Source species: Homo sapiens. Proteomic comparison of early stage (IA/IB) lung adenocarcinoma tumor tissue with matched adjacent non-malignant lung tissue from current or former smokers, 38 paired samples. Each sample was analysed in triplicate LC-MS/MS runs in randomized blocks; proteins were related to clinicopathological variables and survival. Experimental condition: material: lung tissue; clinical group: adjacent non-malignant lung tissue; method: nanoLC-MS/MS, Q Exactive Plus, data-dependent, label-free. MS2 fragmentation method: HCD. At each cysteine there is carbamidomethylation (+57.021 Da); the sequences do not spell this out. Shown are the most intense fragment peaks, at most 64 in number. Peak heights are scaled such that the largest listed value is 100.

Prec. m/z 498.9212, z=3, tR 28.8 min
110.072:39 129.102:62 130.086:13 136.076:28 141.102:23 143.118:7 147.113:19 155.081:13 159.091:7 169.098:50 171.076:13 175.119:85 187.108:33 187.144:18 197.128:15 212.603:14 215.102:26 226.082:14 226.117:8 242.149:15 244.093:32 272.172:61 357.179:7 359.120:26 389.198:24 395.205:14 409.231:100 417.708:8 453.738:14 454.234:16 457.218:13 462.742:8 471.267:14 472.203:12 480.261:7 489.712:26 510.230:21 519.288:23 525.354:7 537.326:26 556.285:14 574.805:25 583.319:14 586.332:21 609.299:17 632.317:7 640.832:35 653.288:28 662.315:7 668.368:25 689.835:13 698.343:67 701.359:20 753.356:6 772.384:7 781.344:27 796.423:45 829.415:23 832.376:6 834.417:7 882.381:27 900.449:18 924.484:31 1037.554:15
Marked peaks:
- y1, 175.119
- y3, 409.231
- y4, 537.326
- y5, 668.368
- y6, 796.423
- y7, 924.484
- y7++, 462.742
- y8++, 519.288
- y9++, 583.319
- y10++, 640.832
- y11++, 698.343
- b2, 215.102
- y7-NH3++, 454.234
- y9-NH3++, 574.805
- y10-NH3++, 632.317
- y11-NH3++, 689.835
- a2, 187.108
- int(QL), 242.149
- int(DQ), 244.093
- int(DQL), 357.179
- int(DDQ), 359.120
- int(DDQL), 472.203
- immonium H, 110.072
Putative peptide: VDDQLQQMKPHR - secure
Formula: C62H103N21O20S; Intensity explained: 48%; Organism: Homo sapiens